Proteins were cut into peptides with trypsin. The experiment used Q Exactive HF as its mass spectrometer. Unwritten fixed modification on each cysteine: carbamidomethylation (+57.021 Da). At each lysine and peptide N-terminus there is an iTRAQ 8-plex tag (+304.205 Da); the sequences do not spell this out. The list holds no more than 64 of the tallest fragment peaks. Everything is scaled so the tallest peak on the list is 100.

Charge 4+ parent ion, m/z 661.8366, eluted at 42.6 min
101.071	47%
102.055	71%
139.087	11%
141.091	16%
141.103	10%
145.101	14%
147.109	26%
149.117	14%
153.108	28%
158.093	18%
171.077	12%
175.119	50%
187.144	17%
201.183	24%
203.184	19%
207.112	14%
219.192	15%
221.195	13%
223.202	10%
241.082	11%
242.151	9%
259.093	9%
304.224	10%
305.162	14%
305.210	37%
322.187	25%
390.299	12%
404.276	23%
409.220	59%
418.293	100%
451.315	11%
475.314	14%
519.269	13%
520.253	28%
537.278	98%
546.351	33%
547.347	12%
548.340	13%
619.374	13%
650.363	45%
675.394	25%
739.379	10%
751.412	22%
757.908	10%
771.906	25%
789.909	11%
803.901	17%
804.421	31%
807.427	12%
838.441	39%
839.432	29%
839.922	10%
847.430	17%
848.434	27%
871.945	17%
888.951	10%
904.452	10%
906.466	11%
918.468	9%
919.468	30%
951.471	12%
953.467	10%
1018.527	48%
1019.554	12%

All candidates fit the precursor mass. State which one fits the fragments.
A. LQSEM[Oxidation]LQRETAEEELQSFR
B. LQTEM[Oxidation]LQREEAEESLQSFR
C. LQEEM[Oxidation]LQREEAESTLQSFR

C; LQEEM[Oxidation]LQREEAESTLQSFR.

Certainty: 99%
Ions assigned: Q immonium = 101.071, E immonium = 102.055, y1-NH3 = 158.093, y1 = 175.119, internal EE-H2O = 241.082, internal LQ = 242.151, internal EE = 259.093, y2-NH3 = 305.162, intact tag = 305.210, y2 = 322.187, a1 = 390.299, y3 = 409.220, b1 = 418.293, y4-H2O = 519.269, y4-NH3 = 520.253, y4 = 537.278, b2 = 546.351, y5 = 650.363, b3 = 675.394, b9++ = 739.379, y6 = 751.412, b10++ = 803.901, y7 = 838.441, b11++ = 839.432, y14++ = 847.430, b5 = 951.471